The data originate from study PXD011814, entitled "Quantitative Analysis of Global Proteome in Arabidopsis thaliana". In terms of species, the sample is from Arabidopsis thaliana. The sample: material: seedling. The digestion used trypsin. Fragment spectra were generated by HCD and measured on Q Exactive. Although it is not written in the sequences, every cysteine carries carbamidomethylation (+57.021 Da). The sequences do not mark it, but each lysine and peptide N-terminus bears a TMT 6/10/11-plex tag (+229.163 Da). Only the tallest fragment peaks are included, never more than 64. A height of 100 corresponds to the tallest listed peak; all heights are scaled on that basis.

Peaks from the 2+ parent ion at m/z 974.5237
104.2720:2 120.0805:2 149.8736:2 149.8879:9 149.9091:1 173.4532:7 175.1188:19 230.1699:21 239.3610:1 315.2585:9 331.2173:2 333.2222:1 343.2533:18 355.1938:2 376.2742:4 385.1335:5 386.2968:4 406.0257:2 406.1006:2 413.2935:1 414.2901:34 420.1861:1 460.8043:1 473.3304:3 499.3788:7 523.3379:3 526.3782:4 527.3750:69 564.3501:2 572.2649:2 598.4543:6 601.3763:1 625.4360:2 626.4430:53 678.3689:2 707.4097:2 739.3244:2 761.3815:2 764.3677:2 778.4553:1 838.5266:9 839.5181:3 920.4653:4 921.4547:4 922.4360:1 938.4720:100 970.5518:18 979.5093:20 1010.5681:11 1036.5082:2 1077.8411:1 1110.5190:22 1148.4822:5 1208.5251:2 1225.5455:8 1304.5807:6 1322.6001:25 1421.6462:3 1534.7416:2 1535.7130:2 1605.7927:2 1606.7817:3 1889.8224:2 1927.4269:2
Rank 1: LALVPN[Deamidated]GDPSGLFFDR [99%]
PTMs: deamidation on N6; Chemical formula: C87[13C]4H139N20[15N]O26; Theoretical neutral mass: 1947.0305 Da; Precursor mass error: +1.2 ppm; Intensity explained: 76%; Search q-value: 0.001
Marked peaks:
120.0805 → imm. F
175.1188 → y1
230.1699 → tag ion
315.2585 → a1
343.2533 → b1
385.1335 → int PN[Deamidated]GD
386.2968 → a2
414.2901 → b2
420.1861 → y3-NH3
499.3788 → a3
527.3750 → b3
626.4430 → b4
838.5266 → b6
920.4653 → y8-H2O
938.4720 → y8
1010.5681 → b8
1110.5190 → y10
1208.5251 → y11-NH3
1225.5455 → y11
1304.5807 → y12-H2O
1322.6001 → y12
1534.7416 → y14
1605.7927 → y15